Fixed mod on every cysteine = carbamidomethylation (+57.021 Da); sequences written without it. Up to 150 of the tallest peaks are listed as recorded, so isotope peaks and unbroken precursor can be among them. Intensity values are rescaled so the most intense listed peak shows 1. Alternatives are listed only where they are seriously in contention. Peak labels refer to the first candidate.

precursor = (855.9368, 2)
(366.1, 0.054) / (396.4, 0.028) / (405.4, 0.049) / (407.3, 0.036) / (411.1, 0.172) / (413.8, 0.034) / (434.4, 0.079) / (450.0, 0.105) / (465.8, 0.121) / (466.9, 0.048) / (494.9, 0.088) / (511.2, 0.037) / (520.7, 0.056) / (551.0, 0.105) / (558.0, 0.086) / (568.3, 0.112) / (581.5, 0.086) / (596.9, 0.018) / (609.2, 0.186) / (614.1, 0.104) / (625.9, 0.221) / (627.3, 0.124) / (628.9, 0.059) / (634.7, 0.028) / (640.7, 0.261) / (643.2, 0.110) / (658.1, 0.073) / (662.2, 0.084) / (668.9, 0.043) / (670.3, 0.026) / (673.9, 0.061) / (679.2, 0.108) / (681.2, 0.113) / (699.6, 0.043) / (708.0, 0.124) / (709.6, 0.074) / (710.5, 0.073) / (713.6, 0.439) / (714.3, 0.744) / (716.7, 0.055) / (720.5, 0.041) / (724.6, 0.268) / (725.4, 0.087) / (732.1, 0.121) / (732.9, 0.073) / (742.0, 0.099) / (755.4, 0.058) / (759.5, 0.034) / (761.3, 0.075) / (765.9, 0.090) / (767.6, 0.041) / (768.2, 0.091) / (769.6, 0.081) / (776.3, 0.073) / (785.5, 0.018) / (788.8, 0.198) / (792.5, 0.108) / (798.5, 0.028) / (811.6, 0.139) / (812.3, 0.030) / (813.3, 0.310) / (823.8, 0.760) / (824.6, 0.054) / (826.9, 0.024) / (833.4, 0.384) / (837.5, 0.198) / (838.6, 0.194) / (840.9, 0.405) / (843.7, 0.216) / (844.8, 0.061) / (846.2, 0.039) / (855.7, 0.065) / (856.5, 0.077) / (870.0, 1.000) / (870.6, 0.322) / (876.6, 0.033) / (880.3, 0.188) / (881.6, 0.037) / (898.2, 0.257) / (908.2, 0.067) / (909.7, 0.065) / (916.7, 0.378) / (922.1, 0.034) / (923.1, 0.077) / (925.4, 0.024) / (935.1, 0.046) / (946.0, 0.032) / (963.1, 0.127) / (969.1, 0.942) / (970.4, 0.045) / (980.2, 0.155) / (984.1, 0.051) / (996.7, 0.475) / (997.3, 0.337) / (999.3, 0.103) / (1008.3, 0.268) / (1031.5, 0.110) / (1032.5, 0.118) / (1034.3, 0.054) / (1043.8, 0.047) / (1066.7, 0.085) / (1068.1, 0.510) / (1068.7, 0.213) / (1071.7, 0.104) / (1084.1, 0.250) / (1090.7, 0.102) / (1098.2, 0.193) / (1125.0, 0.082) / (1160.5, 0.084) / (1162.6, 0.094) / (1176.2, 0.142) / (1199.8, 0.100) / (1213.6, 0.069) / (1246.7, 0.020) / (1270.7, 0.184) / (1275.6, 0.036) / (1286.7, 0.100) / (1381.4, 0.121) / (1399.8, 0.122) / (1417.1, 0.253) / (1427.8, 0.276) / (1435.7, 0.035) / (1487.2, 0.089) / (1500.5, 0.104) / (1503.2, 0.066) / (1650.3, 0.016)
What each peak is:
627.3,y5
643.2,b6
714.3,y13++ or y6
742.0,b7
813.3,y7
870.0,y8
880.3,b9-H2O
898.2,b9
969.1,y9
997.3,b10
1068.1,y10
1213.6,b12
Likeliest peptide: ALVNNMVVGVSEGFM(ox)K (high, 99%)
Theoretical neutral mass: 1709.8481 Da; Precursor mass error: +6.4 ppm; Intensity explained: 26%; Backbone bonds with an ion: 7 of 15; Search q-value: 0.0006; Protein: Large ribosomal subunit protein uL6 (rplF, A0A2T5IP81); Protein positions: 70-85; Taxon: Trichococcus patagoniensis; Precursor neutral mass: 1709.859 Da

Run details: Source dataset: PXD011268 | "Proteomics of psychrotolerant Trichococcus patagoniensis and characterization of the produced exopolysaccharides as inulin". The material is from Trichococcus patagoniensis. Sample conditions: strain: DSM 18806T; material: cells; treatment: growth at 0 °C; extract: French press lysate, in-gel tryptic digest; fraction: gel slice d. Digestion of the proteins employed trypsin. Instrument: LTQ Orbitrap (fragmentation by CID). Fragments were measured at unit resolution, so match them within 0.5 m/z.